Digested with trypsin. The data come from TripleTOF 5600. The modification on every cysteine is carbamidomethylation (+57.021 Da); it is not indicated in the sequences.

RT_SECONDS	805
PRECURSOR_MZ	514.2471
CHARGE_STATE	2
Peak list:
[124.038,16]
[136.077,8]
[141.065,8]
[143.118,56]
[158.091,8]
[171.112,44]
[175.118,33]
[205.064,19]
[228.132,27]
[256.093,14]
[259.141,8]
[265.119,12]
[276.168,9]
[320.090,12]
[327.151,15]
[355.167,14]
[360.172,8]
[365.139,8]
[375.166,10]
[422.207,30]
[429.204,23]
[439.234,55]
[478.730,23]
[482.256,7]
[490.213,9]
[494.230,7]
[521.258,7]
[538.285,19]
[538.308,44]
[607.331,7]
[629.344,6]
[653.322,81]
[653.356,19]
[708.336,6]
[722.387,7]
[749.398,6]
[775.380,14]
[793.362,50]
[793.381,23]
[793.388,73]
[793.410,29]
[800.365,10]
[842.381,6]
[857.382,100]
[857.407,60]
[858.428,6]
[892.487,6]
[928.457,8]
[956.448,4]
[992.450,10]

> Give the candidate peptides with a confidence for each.
AVGM(+15.99)DVYTR
Certainty: 0.99

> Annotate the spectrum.
136.077 immonium Y; 143.118 a2; 158.091 y1-NH3; 171.112 b2; 175.118 y1; 205.064 internal GM(+15.99); 228.132 b3; 259.141 y2-NH3; 265.119 internal YT; 276.168 y2; 320.090 internal GM(+15.99)D; 375.166 b4; 422.207 y3-NH3; 439.234 y3; 478.730 y8^2; 538.308 y4; 653.322 y5; 793.381 y7-CH4SO; 800.365 y6; 857.382 y7; 956.448 y8